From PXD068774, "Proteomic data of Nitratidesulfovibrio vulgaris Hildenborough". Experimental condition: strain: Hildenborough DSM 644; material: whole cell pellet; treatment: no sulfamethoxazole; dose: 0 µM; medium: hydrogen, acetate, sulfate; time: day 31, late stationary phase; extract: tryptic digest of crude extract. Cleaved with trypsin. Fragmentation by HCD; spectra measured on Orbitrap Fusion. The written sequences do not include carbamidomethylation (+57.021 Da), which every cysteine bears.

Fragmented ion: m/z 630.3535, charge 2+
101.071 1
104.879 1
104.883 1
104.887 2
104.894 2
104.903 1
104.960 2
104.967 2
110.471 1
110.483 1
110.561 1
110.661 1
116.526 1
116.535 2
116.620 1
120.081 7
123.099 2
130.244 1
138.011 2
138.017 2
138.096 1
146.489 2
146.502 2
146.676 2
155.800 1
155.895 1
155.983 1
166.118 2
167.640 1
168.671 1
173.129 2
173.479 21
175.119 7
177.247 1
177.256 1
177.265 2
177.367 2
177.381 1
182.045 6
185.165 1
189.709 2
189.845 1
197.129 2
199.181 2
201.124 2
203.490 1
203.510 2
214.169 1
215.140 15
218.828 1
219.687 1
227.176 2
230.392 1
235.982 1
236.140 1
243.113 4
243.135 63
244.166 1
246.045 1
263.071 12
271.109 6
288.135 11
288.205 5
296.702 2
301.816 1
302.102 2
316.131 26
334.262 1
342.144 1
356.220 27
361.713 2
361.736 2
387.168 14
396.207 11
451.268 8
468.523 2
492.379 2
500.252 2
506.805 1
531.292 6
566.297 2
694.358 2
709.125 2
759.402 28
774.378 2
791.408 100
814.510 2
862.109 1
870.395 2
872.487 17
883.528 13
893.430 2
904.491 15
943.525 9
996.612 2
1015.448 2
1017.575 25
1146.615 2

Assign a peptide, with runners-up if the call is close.
IELLPQDYLR
Conf.: firm
Alternative assignments: none

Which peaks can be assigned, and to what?
101.071: Q immonium, 175.119: y1, 199.181: internal LL-28, 215.140: a2, 227.176: internal LL, 243.135: b2, 288.205: y2, 356.220: b3, 396.207: y6^2+, 451.268: y3, 566.297: y4, 694.358: y5, 774.378: y6-17, 791.408: y6, 904.491: y7, 1017.575: y8, 1146.615: y9

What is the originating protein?
Peptidase, U32 family (DVU_3314, Q725W1), residues 327 to 336.

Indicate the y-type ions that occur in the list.
y1, y2, y3, y4, y5, y6, y7, y8 and y9.